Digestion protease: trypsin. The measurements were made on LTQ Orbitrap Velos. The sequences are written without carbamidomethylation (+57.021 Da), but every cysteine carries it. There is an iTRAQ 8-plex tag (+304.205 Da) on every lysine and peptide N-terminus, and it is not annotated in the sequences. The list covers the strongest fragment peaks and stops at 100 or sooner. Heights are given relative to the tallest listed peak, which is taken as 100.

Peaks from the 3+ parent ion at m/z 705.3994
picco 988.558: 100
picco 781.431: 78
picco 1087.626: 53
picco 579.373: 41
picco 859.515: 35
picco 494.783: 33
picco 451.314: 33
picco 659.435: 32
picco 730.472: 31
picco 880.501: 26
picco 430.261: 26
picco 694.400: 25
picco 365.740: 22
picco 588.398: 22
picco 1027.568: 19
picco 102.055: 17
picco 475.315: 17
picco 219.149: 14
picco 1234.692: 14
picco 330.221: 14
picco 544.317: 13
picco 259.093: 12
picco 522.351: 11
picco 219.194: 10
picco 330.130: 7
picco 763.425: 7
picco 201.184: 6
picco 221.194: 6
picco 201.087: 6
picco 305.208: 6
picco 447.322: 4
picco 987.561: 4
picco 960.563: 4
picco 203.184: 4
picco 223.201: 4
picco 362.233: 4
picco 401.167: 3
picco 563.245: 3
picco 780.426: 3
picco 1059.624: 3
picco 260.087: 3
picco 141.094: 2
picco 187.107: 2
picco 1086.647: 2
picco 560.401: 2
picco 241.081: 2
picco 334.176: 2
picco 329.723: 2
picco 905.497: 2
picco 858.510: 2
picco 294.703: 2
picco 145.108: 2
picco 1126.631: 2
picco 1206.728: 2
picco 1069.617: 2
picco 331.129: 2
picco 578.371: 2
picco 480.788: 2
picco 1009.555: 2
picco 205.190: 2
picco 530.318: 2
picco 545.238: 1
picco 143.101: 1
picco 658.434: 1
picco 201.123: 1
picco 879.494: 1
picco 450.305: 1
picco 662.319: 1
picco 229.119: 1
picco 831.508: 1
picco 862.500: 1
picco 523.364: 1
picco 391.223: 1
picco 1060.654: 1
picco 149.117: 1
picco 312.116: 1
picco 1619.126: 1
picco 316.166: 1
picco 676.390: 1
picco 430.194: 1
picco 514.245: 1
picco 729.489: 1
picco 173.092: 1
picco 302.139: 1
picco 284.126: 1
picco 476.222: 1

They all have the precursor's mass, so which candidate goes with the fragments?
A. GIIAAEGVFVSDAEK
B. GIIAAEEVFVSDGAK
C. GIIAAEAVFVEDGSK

Selected: B, GIIAAEEVFVSDGAK.

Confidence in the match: 0.99
Fragment matches: 451.314 y1, 522.351 y2, 579.373 y3, 694.400 y4, 781.431 y5, 391.223 y5²⁺, 880.501 y6, 1027.568 y7, 1126.631 y8, 362.233 b1, 475.315 b2, 588.398 b3, 659.435 b4, 730.472 b5, 859.515 b6, 988.558 b7, 1087.626 b8, 1234.692 b9, 676.390 y4-H2O, 763.425 y5-H2O, 1009.555 y7-H2O, 1069.617 b8-H2O, 447.322 a2, 560.401 a3, 960.563 a7, 1059.624 a8, 173.092 internal-AE-CO, 187.107 internal-VS, 201.087 internal-AE, 201.123 internal-EV-CO, 229.119 internal-EV, 241.081 internal-EE-H2O, 259.093 internal-EE, 260.087 internal-SDG, 312.116 internal-AEE-H2O, 316.166 internal-FVS-H2O, 330.130 internal-AEE, 334.176 internal-FVS, 401.167 internal-AAEE, 102.055 Imm-E